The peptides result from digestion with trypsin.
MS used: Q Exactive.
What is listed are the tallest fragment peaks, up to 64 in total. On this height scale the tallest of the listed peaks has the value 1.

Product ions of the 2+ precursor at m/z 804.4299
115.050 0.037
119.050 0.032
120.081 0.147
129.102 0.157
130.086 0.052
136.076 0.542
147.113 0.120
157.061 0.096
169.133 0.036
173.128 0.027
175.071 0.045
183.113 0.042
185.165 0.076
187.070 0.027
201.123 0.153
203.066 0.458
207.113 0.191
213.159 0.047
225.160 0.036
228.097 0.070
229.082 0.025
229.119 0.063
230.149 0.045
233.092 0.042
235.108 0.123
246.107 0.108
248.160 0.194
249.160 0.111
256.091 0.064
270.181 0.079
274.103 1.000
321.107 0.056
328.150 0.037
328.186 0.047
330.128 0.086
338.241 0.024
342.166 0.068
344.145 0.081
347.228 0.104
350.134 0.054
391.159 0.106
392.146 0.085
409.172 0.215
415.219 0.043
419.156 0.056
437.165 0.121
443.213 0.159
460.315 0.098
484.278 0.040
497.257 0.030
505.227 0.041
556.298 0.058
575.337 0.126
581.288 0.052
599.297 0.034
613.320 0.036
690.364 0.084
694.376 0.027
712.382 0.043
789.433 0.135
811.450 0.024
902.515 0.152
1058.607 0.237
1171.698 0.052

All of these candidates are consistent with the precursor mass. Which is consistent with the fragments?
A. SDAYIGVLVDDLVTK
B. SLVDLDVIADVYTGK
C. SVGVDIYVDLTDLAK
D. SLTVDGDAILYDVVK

Candidate A, SDAYIGVLVDDLVTK.

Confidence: near certain, 99%
Ion assignments: y(1)-18 = 129.102; y(1)-17 = 130.086; immonium Y = 136.076; y(1) = 147.113; int. VT-28 = 173.128; a(2) = 175.071; int. VT-18 = 183.113; int. VL-28 = 185.165; int. DA = 187.070; int. VT = 201.123; b(2) = 203.066; int. AY-28 = 207.113; int. VL = 213.159; int. DL = 229.119; y(2)-18 = 230.149; int. AY = 235.108; a(3) = 246.107; y(2) = 248.160; b(3)-18 = 256.091; int. IGV = 270.181; b(3) = 274.103; int. LVD = 328.186; int. VDD = 330.128; int. DDL = 344.145; y(3) = 347.228; int. DAY = 350.134; a(4) = 409.172; b(4)-18 = 419.156; b(4) = 437.165; int. LVDD = 443.213; y(4) = 460.315; y(5) = 575.337; y(6) = 690.364; y(7) = 789.433; y(8) = 902.515; y(10) = 1058.607; y(11) = 1171.698